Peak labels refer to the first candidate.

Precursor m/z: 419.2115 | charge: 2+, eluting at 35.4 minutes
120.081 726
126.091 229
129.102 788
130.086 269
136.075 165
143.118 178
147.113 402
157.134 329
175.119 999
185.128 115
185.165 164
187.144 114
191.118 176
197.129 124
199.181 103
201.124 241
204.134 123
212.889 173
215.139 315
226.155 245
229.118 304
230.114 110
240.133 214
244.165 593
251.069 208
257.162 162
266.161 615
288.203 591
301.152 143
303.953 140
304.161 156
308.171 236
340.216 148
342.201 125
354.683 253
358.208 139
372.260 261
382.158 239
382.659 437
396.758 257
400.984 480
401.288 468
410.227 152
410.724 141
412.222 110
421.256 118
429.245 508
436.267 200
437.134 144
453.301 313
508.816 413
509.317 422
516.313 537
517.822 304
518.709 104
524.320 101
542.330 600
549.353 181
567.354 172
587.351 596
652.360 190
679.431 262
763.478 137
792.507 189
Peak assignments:
m/z 175.12: y1
m/z 288.20: y2
m/z 401.29: y3
m/z 516.31: y4
m/z 587.35: y5
m/z 251.07: b2
m/z 437.13: b4
What it could be:
* VC[Trioxidation]ADLIR, fairly high
Formula: C33H60N10O13S
Calculated monoisotopic mass: 836.4062 Da
Mass error: +2.7 ppm
Intensity explained: 20%
Bond coverage: 5 of 6
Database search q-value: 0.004
Source protein: Small ribosomal subunit protein uS10 (RPS20, P60866)
Position in protein: 35-41
Taxon: Homo sapiens

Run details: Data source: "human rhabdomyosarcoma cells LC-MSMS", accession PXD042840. This sample is of Homo sapiens origin. Sample details: run type: blank. Cleaved with trypsin. How were the spectra acquired? On Q Exactive HF, using HCD.